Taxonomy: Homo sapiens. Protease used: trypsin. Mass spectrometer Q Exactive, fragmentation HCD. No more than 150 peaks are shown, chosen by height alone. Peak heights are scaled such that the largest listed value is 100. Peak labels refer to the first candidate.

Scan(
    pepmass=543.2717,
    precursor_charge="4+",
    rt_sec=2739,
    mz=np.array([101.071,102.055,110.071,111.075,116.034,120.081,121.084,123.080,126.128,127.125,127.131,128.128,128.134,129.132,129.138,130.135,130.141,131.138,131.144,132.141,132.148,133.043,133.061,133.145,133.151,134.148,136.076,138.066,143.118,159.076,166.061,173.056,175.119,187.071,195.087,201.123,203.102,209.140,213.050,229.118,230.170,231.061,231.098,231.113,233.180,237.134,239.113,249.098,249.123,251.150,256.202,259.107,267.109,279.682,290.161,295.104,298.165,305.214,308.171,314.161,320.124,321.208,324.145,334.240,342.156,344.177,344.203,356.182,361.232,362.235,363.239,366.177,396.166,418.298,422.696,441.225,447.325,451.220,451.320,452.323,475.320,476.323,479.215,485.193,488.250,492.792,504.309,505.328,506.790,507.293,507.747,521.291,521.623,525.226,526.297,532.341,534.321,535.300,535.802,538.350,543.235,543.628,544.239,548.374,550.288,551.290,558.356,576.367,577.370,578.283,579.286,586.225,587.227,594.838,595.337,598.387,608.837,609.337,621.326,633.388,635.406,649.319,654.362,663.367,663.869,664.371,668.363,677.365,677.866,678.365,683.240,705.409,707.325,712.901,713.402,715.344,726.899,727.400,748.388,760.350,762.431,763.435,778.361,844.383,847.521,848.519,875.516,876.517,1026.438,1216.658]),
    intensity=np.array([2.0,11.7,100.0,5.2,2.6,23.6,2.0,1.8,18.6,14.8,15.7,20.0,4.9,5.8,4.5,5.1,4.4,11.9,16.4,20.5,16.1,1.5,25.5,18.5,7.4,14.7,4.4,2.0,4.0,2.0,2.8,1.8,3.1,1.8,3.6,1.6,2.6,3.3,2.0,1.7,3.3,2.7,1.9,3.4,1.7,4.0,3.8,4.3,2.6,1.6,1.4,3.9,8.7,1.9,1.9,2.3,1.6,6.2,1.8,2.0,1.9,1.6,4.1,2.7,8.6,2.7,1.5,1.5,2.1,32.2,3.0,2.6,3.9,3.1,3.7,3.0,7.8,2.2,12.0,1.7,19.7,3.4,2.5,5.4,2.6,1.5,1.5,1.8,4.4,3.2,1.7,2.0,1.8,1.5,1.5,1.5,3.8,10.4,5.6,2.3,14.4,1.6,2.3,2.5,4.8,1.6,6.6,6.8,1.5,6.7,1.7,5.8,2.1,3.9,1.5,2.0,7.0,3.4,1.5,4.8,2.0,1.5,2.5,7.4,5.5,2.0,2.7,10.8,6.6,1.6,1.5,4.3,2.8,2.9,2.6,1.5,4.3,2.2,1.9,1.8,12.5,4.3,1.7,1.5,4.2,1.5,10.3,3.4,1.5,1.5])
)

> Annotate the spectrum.
b1 +(tmtpro)-G = 362.235; b2 +L = 475.320; b3 +T = 576.367; b4 +E = 705.409; b5 +G = 762.431; b6 +L = 875.516; b7 2+ +H = 506.790; b8 2+ +G = 535.300; b9 +F = 1216.658; b9 2+ = 608.837; b10 2+ +H = 677.365; b11 2+ +V = 726.899; y1-NH3 = 116.034; y2-NH3 = 231.061; b3-H2O = 558.356; b8-H2O 2+ = 526.297; b10-H2O 2+ = 668.363; a1 = 334.240; a2 = 447.325; a3 = 548.374; a6 = 847.521; int EG-CO = 159.076; int GD = 173.056; int EG = 187.071; int HG = 195.087; int TE-CO = 203.102; int HV-CO = 209.140; int TE = 231.098; int HV = 237.134; int HE-CO = 239.113; int HE-H2O = 249.098; int LH = 251.150; int HE = 267.109; int GLH = 308.171; int FGD = 320.124; int HGF = 342.156; int VHE = 366.177; int GFHV = 441.225; int HGFH = 479.215; Imm-E = 102.055; Imm-H = 110.071; Imm-F = 120.081; intact tag = 305.214; reporter ion = 126.128; reporter ion = 127.125; reporter ion = 127.131; reporter ion = 128.128; reporter ion = 128.134; reporter ion = 129.132; reporter ion = 129.138; reporter ion = 130.135; reporter ion = 130.141; reporter ion = 131.138; reporter ion = 131.144; reporter ion = 132.141; reporter ion = 132.148; reporter ion = 133.145; reporter ion = 133.151; reporter ion = 134.148; Imm-H isotope = 111.075; Imm-F isotope = 121.084; b1 isotope = 363.239; b2 isotope = 476.323; b7 2+ isotope = 507.293; b8 2+ isotope = 535.802; b3 isotope = 577.370; b9 2+ isotope = 609.337; b10 2+ isotope = 677.866; b10 2+ 2nd isotope = 678.365; b11 2+ isotope = 727.400; b5 isotope = 763.435; a6 isotope = 848.519; b6 isotope = 876.517

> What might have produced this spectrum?
(tmtpro)-GLTEGLHGFHVHEFGDN (high, 99%)